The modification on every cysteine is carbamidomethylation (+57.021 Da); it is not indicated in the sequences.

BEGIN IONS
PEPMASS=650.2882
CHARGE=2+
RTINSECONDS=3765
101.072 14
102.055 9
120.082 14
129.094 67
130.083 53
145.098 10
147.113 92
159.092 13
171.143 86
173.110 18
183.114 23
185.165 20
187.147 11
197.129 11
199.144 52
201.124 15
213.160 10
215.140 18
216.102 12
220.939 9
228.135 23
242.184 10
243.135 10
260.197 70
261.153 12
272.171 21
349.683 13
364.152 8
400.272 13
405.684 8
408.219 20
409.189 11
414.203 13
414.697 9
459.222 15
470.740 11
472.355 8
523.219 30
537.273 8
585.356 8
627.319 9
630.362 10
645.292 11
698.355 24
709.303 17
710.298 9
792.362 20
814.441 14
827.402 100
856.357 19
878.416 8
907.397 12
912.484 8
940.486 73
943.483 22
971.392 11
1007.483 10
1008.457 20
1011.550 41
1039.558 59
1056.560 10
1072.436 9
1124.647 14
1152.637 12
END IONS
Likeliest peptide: GAVTDFWNM[+15.9949]DK, probability 99%
Precursor mass error: +1.3 ppm | Share of listed intensity explained: 19% | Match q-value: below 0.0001 | From protein: Dihydroxy-acid dehydratase (ilvD, Q04I44) | Protein's organism: Streptococcus pneumoniae | Order not shown by the fragments: G1-V3, N8-D10
Annotation:
101.072	a2
120.082	imm. F
147.113	y1
159.092	imm. W
228.135	b3
459.222	y4-CH4SO
523.219	y4
709.303	y5
856.357	y6
907.397	y7-CH4SO
971.392	y7
1072.436	y8

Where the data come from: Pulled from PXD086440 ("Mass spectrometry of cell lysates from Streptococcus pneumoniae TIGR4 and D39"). Species in the dataset: Streptococcus pneumoniae TIGR4 and Streptococcus pneumoniae D39. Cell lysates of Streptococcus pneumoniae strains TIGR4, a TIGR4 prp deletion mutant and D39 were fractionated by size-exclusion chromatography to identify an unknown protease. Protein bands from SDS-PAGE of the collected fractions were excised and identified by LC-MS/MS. Digestion was done with trypsin. Instrument: Q Exactive HF.